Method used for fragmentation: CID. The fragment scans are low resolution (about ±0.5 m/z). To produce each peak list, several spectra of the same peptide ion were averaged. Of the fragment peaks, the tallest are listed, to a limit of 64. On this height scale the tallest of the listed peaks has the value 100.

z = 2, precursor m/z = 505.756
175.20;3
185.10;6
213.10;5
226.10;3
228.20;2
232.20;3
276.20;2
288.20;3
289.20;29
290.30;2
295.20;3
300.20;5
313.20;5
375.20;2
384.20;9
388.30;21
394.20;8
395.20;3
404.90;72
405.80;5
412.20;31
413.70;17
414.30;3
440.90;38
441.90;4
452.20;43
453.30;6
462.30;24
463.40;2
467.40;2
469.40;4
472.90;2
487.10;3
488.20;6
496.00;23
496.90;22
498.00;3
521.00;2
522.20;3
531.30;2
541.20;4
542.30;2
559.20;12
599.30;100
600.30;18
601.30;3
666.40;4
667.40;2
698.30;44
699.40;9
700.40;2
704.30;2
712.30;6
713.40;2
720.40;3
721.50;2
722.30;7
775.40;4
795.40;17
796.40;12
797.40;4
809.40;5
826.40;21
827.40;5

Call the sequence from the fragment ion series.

The neutral mass of the precursor (m/z 505.756, 2+) is 1009.497 Da.

Start at 19.018 (water plus a proton) and follow the y series from the C-terminus:
y1 175.20: +156.18 = R
y2 232.20: +57.00 = G
y3 289.20: +57.00 = G
y4 452.20: +163.00 = Y
y5 599.30: +147.10 = F
y6 698.30: +99.00 = V
y7 826.40: +128.10 = K/Q
From the final y ion to the whole peptide (MH+): 184.10 = possibly A + L/I, or P + S (order not shown)

The b-ion series, read from the N-terminus, with a start of 1.007 (one proton):
b2 185.10: +184.09 = possibly A + L/I, or P + S (order not shown)
b3 313.20: +128.10 = K/Q
b4 412.20: +99.00 = V
b5 559.20: +147.00 = F
b6 722.30: +163.10 = Y
From the final b ion to the full peptide (MH+, water subtracted): 270.19 = possibly N + R (order not shown)

Sequence with mass gaps: [gap 184.09](K/Q)VFYGGR.

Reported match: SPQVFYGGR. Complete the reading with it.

SP accounts for the 184.09 gap (calc. 184.085).
Peptide mass: 1009.498 Da (calculated).

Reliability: 0.99
Fragment ions: y5 599.30; y6 698.30; y4 452.20; b4 412.20; y3 289.20; y8(2+) 462.30; y7 826.40; y5 isotope 600.30; y7(2+) 413.70; b5 559.20; y6 isotope 699.40; a4 384.20; b4-H2O 394.20; b6 722.30; b2 185.10; y4 isotope 453.30; y7-NH3 809.40; y7 isotope 827.40; b3 313.20; b5-H2O 541.20; b3-H2O 295.20; y2 232.20; y1 175.20; a5 531.30; b6-H2O 704.30